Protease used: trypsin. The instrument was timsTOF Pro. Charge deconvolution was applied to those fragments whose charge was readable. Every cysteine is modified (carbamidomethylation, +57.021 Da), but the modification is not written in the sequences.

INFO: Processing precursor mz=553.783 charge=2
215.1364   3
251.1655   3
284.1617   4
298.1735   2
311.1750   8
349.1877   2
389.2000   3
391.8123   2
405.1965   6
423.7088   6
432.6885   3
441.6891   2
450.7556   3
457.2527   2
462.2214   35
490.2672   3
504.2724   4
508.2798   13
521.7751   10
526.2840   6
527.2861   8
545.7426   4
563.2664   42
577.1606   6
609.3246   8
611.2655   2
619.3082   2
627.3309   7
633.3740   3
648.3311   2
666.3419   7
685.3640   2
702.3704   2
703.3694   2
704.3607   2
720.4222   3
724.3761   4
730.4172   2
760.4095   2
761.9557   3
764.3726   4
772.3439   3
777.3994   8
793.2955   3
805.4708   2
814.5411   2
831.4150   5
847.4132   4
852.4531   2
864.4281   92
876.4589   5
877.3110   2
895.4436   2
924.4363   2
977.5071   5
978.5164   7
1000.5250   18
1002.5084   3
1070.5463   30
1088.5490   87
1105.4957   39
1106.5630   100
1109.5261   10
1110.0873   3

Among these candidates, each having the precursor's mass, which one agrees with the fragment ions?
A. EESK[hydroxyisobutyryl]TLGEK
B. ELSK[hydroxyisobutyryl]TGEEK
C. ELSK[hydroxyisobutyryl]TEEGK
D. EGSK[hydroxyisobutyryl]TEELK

Candidate B: ELSK[hydroxyisobutyryl]TGEEK. Matched b and y fragment ions: 2 for A, 9 for B, 6 for C and 1 for D.

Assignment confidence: 0.90
Marked peaks: 405.20 is y3; 462.22 is y4; 563.27 is y5; 777.40 is y6; 389.20 is y6^2; 864.43 is y7; 977.51 is y8; 702.37 is b6; 831.42 is b7; 847.41 is y7-17; 423.71 is y7-18^2; 526.28 is b4-18; 627.33 is b5-18; 215.14 is a2; 1106.56 is parent